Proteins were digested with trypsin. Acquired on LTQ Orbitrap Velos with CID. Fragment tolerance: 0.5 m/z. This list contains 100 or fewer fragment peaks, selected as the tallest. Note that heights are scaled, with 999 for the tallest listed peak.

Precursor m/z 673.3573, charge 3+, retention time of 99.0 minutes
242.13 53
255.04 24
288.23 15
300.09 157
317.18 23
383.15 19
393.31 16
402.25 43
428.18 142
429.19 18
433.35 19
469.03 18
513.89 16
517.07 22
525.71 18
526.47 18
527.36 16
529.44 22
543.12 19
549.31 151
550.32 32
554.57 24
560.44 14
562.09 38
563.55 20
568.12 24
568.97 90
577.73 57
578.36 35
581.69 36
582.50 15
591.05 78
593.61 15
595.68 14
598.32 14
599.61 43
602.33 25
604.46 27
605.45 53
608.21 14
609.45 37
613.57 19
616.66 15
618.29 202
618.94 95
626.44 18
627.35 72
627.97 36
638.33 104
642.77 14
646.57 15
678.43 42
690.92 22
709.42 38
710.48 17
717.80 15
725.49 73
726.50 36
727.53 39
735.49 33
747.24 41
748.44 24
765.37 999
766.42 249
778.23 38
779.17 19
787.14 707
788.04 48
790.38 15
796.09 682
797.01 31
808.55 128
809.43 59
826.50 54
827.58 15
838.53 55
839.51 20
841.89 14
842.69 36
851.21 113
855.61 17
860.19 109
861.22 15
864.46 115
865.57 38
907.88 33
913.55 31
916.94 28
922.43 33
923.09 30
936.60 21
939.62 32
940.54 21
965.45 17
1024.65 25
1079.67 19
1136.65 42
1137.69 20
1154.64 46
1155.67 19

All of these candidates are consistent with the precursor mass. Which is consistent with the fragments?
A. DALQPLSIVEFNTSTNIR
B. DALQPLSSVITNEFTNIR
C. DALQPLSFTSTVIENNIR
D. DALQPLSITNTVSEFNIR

Selected: D, DALQPLSITNTVSEFNIR.

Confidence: confident
Fragment annotation:
m/z 300.09: b3
m/z 402.25: y3
m/z 428.18: b4
m/z 429.19: b4 13C
m/z 549.31: y4
m/z 550.32: y4 13C
m/z 568.97: b11-H2O++
m/z 618.29: b12-H2O++
m/z 627.35: b12++
m/z 638.33: b6
m/z 678.43: y5
m/z 690.92: y12++
m/z 725.49: b7
m/z 735.49: b14++
m/z 765.37: y6
m/z 766.42: y6 13C
m/z 787.14: y14-H2O++
m/z 796.09: y14++
m/z 838.53: b8
m/z 839.51: b8 13C
m/z 851.21: y15-H2O++
m/z 860.19: y15++
m/z 864.46: y7
m/z 865.57: y7 13C
m/z 939.62: b9
m/z 940.54: b9 13C
m/z 1154.64: b11
m/z 1155.67: b11 13C